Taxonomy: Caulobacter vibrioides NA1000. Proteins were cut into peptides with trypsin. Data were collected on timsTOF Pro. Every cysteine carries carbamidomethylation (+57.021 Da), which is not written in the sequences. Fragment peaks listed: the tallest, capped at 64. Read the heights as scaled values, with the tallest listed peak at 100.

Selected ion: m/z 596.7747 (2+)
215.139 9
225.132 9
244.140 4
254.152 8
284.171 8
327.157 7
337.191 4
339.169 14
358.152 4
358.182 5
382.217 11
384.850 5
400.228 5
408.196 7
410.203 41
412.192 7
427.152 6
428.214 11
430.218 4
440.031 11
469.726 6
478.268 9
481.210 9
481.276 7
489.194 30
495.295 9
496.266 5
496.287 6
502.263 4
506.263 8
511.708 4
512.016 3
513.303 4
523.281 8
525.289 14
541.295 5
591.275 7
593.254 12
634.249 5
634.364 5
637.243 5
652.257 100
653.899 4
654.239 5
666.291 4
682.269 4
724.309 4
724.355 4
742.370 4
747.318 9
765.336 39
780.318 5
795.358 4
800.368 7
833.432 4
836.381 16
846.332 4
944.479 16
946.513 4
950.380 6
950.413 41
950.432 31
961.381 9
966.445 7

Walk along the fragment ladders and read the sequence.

The uncharged mass of the precursor at m/z 596.7747 (2+) is 1191.535 Da.

y ions, from the C-terminus, starting at water plus a proton (19.018):
y? 358.152: +339.134 = a gap of unknown composition
y? 489.194: +131.042 = M
y? 652.257: +163.063 = Y
y? 765.336: +113.079 = L/I
y? 836.381: +71.045 = A
y? 950.413: +114.032 = N
The gap from the last y ion to the whole peptide (MH+) is 242.13, which corresponds to a gap that could be E + L/I, or K + N

b ions: N-terminus first, starting mass one proton (1.007):
b? 428.214: +427.207 = a gap of unknown composition
b? 541.295: +113.081 = L/I
b? 966.445: +425.150 = a gap of unknown composition
Step from the final b ion to the whole peptide (MH+ - H2O): 208.09 = a gap that could be A + H

From b 966.445, y 358.152 and the neutral mass: 131.05 = M

So far the sequence reads {242.13}NALYMM{208.09}, with masses in place of the unread parts. I and L are not distinguished.

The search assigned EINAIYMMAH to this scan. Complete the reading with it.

EI weighs 242.127, for the gap of 242.13.
AH weighs 208.096, for the gap of 208.09.
Calculated mass 1191.542 Da; observed 1191.535 Da.

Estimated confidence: 0.99
Fragment annotation: y5 652.26, b4-H2O 410.20, y8 950.41, y6 765.34, y4 489.19, y7 836.38, b3-H2O 339.17, b4 428.21, a2 215.14, b5-H2O 523.28, b8 966.45, int(IYM) 408.20, b5 541.30, y3 358.15, a5 513.30